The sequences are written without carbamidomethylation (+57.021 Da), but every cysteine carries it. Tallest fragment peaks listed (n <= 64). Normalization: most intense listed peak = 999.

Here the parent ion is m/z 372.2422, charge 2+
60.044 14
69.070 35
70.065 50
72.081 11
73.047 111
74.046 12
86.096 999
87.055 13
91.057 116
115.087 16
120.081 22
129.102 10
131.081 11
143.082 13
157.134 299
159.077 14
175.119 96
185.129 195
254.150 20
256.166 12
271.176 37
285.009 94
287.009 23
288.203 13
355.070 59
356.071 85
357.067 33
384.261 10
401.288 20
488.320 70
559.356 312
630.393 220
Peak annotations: {"Imm-S": 60.04, "Imm-L/I": 86.10, "AA-CO internal": 115.09, "AS-CO internal": 131.08, "AA internal": 143.08, "a(2)": 157.13, "AS internal": 159.08, "y(1)": 175.12, "b(2)": 185.13, "b(3)": 256.17, "y(2)-NH3": 271.18, "y(2)": 288.20, "y(3)-NH3": 384.26, "y(3)": 401.29, "y(4)": 488.32, "y(5)": 559.36, "y(6)": 630.39}
Proposed sequence: IAASILR
Confidence in the match: 0.95
Close rivals: nothing close
Elemental formula: C33H62N10O9
Precursor error: -0.4 ppm
Backbone bonds with an ion: 6 of 6
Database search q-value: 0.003

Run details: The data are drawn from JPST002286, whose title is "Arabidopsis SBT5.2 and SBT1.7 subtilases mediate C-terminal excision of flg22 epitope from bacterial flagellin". Proteolysis: trypsin. The peptide ions were fragmented by HCD; the mass spectrometer was Q Exactive.